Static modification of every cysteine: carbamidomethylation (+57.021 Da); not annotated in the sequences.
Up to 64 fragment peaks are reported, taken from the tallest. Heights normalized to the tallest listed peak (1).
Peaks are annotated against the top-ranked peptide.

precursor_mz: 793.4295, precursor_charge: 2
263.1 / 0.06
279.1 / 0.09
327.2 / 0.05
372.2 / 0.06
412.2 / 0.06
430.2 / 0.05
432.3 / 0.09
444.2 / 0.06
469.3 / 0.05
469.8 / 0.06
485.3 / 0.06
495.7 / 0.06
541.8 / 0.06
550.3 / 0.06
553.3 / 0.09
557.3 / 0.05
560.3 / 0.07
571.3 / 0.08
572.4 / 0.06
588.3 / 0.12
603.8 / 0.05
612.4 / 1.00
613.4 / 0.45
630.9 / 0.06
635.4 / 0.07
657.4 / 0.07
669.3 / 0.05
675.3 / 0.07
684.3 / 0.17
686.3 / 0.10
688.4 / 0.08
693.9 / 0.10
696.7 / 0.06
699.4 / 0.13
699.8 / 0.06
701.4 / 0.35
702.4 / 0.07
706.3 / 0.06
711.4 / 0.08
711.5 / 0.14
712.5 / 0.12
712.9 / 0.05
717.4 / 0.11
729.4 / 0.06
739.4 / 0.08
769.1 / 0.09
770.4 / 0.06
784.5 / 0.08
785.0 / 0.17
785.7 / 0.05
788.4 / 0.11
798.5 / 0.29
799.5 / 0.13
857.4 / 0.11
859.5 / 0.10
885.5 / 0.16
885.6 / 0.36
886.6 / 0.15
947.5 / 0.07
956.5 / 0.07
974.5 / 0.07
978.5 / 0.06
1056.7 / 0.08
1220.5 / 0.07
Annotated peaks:
444.2,b(5)
560.3,a(7)
571.3,b(7)-NH3
588.3,b(7)
612.4,y(5)
613.4,y(5) isotope
684.3,b(8)-NH3
701.4,b(8)
702.4,b(8) isotope
711.5,y(6)
770.4,b(9)-H2O
784.5,p-H2O^2+
788.4,b(9)
798.5,y(7)
799.5,y(7) isotope
857.4,b(10)-H2O
885.6,y(8)
886.6,y(8) isotope
956.5,b(11)-H2O
974.5,b(11)
First choice: VTGAN(+0.98)SGISSVPINLR
Certainty: good
Monoisotopic mass: 1584.8471 Da
Precursor error: -1.7 ppm
Share of listed intensity explained: 54%
Bond coverage: 6 of 15
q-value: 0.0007
Protein: Vacuolar protein sorting-associated protein 1 (VPS1, P21576)
Residues the ladder does not order: V1-N5, S6-G7, P12-R16

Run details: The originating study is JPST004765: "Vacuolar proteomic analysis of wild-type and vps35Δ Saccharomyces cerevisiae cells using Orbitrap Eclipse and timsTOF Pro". The origin of the sample is Saccharomyces cerevisiae. Experimental condition: strain: BY4741; material: isolated vacuoles; genotype: vps35 deletion; time: stationary phase. Enzymatic digestion was performed using trypsin. The fragment scans are low resolution (about ±0.5 m/z).